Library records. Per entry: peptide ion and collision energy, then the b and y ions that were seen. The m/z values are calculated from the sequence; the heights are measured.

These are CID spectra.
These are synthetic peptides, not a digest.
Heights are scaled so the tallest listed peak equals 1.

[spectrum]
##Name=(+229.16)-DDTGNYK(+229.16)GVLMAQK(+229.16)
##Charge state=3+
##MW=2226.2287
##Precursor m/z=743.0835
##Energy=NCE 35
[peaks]
252.671, 0.03 [y2++]
288.189, 0.05 [y3++]
345.197, 0.20 [b1+]
376.276, 0.63 [y1+]
410.252, 0.37 [y5++]
459.786, 0.01 [y6++]
460.224, 0.55 [b2+]
488.297, 0.04 [y7++]
504.334, 0.24 [y2+]
561.272, 0.08 [b3+]
575.371, 0.41 [y3+]
618.293, 0.12 [b4+]
626.832, 0.43 [b7++]
655.343, 0.42 [b8++]
666.926, 0.24 [y8++]
704.877, 0.45 [b9++]
706.412, 0.55 [y4+]
732.336, 0.16 [b5+]
748.457, 0.07 [y9++]
761.419, 0.68 [b10++]
805.479, 0.11 [y10++]
819.496, 0.57 [y5+]
826.940, 0.17 [b11++]
833.989, 0.17 [y11++]
862.458, 0.33 [b12++]
884.513, 1.00 [y12++]
895.399, 0.09 [b6+]
918.564, 0.11 [y6+]
926.487, 0.24 [b13++]
942.027, 0.09 [y13++]
975.586, 0.21 [y7+]
1252.657, 0.04 [b7+]
1332.844, 0.32 [y8+]

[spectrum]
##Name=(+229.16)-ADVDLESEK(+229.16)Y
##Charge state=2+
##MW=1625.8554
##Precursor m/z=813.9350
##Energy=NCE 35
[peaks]
301.207, 0.13 [b1+]
416.234, 0.24 [b2+]
515.303, 0.06 [b3+]
539.339, 0.16 [y2+]
606.321, 0.02 [y8++]
630.330, 0.68 [b4+]
668.382, 0.08 [y3+]
723.398, 1.00 [b9++]
743.414, 0.08 [b5+]
755.414, 0.22 [y4+]
872.456, 0.16 [b6+]
884.456, 0.09 [y5+]
959.488, 0.03 [b7+]
997.540, 0.44 [y6+]
1088.531, 0.10 [b8+]
1112.567, 0.13 [y7+]
1211.636, 0.21 [y8+]
1326.663, 0.06 [y9+]

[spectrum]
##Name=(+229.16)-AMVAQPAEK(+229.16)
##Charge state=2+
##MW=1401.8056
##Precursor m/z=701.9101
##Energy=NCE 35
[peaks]
301.207, 0.13 [b1+]
376.276, 0.22 [y1+]
432.248, 0.29 [b2+]
505.318, 0.08 [y2+]
531.316, 0.31 [b3+]
576.355, 0.05 [y3+]
602.353, 0.35 [b4+]
673.408, 1.00 [y4+]
730.412, 0.63 [b5+]
801.467, 0.10 [y5+]
827.465, 0.01 [b6+]
872.504, 0.35 [y6+]
898.502, 0.05 [b7+]
971.572, 0.20 [y7+]
1027.544, 0.15 [b8+]
1102.613, 0.15 [y8+]

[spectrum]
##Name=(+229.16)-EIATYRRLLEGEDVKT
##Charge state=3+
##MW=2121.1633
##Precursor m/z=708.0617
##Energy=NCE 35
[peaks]
231.632, 0.02 [y4++]
248.160, 0.05 [y2+]
324.664, 0.01 [y6++]
347.229, 0.02 [y3+]
359.213, 0.02 [b1+]
389.185, 0.58 [y7++]
445.727, 0.21 [y8++]
462.256, 0.02 [y4+]
472.297, 0.03 [b2+]
482.277, 0.04 [b6++]
502.269, 0.20 [y9++]
543.334, 0.08 [b3+]
560.327, 0.66 [b7++]
580.320, 0.05 [y10++]
591.298, 0.10 [y5+]
616.869, 0.13 [b8++]
644.382, 0.20 [b4+]
648.320, 0.08 [y6+]
658.370, 0.19 [y11++]
673.411, 1.00 [b9++]
737.933, 0.04 [b10++]
739.902, 0.08 [y12++]
766.443, 0.06 [b11++]
777.362, 0.18 [y7+]
790.426, 0.04 [y13++]
807.445, 0.03 [b5+]
825.944, 0.04 [y14++]
830.965, 0.68 [b12++]
882.486, 0.05 [y15++]
888.478, 0.06 [b13++]
890.447, 0.14 [y8+]
938.012, 0.06 [b14++]
963.546, 0.03 [b6+]
1003.531, 0.41 [y9+]
1119.647, 0.10 [b7+]
1232.731, 0.39 [b8+]
1345.815, 0.14 [b9+]

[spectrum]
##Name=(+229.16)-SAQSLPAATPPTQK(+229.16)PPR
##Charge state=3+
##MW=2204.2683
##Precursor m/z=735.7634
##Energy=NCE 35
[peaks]
317.202, 0.03 [b1+]
363.745, 0.01 [y4++]
369.224, 0.08 [y3+]
388.239, 0.04 [b2+]
478.298, 0.04 [y6++]
516.298, 0.08 [b3+]
526.824, 0.08 [y7++]
575.351, 1.00 [y8++]
603.330, 0.20 [b4+]
661.393, 0.05 [y10++]
696.912, 0.02 [y11++]
716.414, 0.59 [b5+]
745.438, 0.21 [y12++]
801.980, 0.04 [y13++]
845.496, 0.05 [y14++]
854.541, 0.02 [y5+]
884.504, 0.08 [b7+]
909.525, 0.05 [y15++]
919.033, 0.15 [b14++]
945.044, 0.05 [y16++]
955.589, 0.14 [y6+]
1016.086, 0.04 [b16++]
1052.641, 0.15 [y7+]
1056.589, 0.28 [b9+]
1149.694, 0.45 [y8+]
1250.742, 0.05 [y9+]
1321.779, 0.02 [y10+]
1489.869, 0.04 [y12+]